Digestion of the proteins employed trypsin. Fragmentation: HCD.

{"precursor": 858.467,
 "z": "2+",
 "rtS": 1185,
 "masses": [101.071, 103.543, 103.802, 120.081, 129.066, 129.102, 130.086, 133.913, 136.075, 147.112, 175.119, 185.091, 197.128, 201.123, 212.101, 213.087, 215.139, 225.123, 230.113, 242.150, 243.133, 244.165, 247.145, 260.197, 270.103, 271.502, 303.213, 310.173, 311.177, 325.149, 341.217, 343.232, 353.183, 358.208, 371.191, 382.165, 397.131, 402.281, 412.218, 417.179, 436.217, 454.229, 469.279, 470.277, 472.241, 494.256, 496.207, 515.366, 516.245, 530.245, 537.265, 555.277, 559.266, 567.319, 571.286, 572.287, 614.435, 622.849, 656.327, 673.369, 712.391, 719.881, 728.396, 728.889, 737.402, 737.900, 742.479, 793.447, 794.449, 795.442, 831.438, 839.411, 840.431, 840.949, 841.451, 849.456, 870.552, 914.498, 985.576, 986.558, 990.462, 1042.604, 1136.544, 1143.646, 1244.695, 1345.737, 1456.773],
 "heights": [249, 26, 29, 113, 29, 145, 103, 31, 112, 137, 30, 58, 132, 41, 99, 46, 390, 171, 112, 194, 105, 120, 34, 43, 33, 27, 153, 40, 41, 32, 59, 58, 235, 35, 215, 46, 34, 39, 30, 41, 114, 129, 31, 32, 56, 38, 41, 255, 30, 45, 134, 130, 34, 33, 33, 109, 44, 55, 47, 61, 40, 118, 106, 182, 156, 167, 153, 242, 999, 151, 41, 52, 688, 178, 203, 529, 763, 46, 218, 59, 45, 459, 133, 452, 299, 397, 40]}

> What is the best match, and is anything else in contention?
  EIQTTTGN[Deamidated]QQVLVRK: 95%

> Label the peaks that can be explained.
- imm. Q, 101.071
- y1-H2O, 129.102
- y1-NH3, 130.086
- y1, 147.112
- internal QT-H2O, 212.101
- a2, 215.139
- b2-H2O, 225.123
- internal QT, 230.113
- internal IQ, 242.150
- b2, 243.133
- y2, 303.213
- internal QVL, 341.217
- b3-H2O, 353.183
- b3, 371.191
- y3, 402.281
- b4-H2O, 454.229
- b4, 472.241
- y4, 515.366
- b5-H2O, 555.277
- y5, 614.435
- y11^2+, 622.849
- b6-H2O, 656.327
- y12^2+, 673.369
- y13-H2O^2+, 728.396
- y13-NH3^2+, 728.889
- y13^2+, 737.402
- y13^2+ isotope, 737.900
- prec-H2O^2+, 849.456
- y7, 870.552
- y8, 985.576
- y9, 1042.604
- y10, 1143.646
- y11, 1244.695
- y12, 1345.737
- y13-NH3, 1456.773